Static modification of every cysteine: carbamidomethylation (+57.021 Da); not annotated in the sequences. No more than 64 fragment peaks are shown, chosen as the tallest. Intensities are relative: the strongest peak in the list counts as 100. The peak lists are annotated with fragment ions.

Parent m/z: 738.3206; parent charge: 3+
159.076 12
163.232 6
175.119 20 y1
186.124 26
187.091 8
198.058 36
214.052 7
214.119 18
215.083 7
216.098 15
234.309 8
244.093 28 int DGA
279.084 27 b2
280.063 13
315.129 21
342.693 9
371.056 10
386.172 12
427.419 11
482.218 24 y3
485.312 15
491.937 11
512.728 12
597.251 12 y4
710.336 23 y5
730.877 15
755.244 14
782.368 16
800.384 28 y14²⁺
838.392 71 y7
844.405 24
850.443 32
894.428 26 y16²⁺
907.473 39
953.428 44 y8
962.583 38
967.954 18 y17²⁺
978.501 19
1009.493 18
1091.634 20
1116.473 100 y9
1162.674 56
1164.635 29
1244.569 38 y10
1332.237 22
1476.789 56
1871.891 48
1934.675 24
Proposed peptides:
- MM[Oxidation]M[Oxidation]TSGQAVKYDGALDCFR (about even, 55%)
- M[Oxidation]MM[Oxidation]TSGQAVKYDGALDCFR (about even, 45%)
Too few site-determining ions to place the modification firmly.
Observed mass: 2211.940 Da

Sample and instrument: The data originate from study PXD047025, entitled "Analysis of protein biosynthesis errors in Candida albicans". This sample is of Candida albicans origin. Sample details: strain: T0; genotype: wild type; material: cells; medium: YPD; time: exponential phase (OD 1.0-1.5). The proteins were cleaved with trypsin. Instrument of acquisition: Q Exactive.